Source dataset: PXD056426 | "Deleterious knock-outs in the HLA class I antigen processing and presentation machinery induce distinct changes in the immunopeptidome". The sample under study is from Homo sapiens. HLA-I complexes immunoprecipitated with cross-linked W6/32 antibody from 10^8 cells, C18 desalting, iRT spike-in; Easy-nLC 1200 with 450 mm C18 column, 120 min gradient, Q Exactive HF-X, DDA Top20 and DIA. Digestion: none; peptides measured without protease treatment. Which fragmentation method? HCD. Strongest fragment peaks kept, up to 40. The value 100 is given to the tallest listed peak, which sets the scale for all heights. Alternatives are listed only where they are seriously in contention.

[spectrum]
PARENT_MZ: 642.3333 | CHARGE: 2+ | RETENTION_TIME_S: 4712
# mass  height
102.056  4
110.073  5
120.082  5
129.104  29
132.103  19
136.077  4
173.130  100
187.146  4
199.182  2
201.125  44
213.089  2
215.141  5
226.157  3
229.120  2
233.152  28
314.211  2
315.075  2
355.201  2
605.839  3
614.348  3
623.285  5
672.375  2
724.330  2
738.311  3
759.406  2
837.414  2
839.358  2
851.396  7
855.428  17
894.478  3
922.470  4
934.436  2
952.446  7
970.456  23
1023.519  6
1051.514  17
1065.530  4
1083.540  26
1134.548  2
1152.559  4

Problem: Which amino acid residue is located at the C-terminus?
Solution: Leucine or isoleucine, symbol L/I.

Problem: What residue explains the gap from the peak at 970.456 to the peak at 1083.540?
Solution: Difference 113.084, in line with leucine or isoleucine (L/I) (residue mass 113.084).

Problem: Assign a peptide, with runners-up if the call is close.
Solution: SLLDSRSYETL
Certainty: almost certain

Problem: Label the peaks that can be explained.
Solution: 173.13 -> a2 | 201.13 -> b2 | 233.15 -> y2 | 1083.54 -> y9 | 970.46 -> y8 | 132.10 -> y1 | 1051.51 -> b9 | 855.43 -> y7 | 952.45 -> y8-H2O | 1023.52 -> a9 | 215.14 -> y2-H2O | 922.47 -> b8 | 136.08 -> Imm-Y | 102.06 -> Imm-E | 1065.53 -> y9-H2O | 1152.56 -> b10 | 894.48 -> a8 | 759.41 -> b7 | 837.41 -> y7-H2O | 229.12 -> int. LD | 314.21 -> b3 | 1134.55 -> b10-H2O | 672.38 -> b6

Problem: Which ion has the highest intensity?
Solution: m/z 173.130 is a2: the first 2 residues (SL), charge 1+, minus CO.

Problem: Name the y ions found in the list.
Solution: y1, y2, y7, y8 and y9.